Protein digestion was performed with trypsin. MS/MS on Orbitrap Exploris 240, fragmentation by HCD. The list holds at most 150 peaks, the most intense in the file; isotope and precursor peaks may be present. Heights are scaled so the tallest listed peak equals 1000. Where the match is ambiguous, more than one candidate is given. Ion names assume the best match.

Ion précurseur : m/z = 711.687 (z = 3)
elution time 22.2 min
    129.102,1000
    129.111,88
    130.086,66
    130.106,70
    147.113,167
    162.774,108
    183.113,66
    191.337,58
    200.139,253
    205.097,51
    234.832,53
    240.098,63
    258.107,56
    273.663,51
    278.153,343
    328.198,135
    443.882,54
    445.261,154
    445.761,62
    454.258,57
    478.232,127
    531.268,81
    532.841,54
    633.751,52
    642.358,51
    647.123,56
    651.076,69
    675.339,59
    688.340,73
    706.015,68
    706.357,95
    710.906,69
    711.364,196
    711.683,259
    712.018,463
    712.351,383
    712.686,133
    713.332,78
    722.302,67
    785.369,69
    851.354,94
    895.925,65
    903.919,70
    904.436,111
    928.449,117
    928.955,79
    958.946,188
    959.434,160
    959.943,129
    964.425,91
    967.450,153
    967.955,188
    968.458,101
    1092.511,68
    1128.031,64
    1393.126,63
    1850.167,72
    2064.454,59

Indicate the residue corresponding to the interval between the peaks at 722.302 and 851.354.
Measured gap 129.052 versus residue mass 129.043: a match to glutamate (E).

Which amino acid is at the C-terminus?
Lysine, K.

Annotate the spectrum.
129.102 is y1-H2O | 130.086 is y1-NH3 | 130.106 is y1-H2O M+1 | 147.113 is y1 | 183.113 is b2-NH3 | 200.139 is b2 | 240.098 is internal QE-H2O | 258.107 is internal QE | 278.153 is y2 | 328.198 is b3 | 478.232 is y4 | 706.015 is precursor-NH3+++ | 711.683 is precursor+++ | 712.018 is precursor+++ M+1 | 712.351 is precursor+++ M+2 | 712.686 is precursor+++ M+3 | 722.302 is y6 | 785.369 is b7 | 851.354 is y7 | 928.449 is b16++ | 928.955 is b16++ M+1 | 958.946 is y16-NH3++ | 964.425 is y8 | 967.450 is y16++ | 967.955 is y16++ M+1 | 968.458 is y16++ M+2 | 1092.511 is y9

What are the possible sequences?
AKQEQEAKQKLEEDAEMK, probability 99%

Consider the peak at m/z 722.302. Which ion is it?
The ion y6 accounts for m/z 722.302: the last 6 residues (EDAEMK), charge 1+.

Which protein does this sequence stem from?
Lupus La protein (SSB, P05455), residues 207 to 224.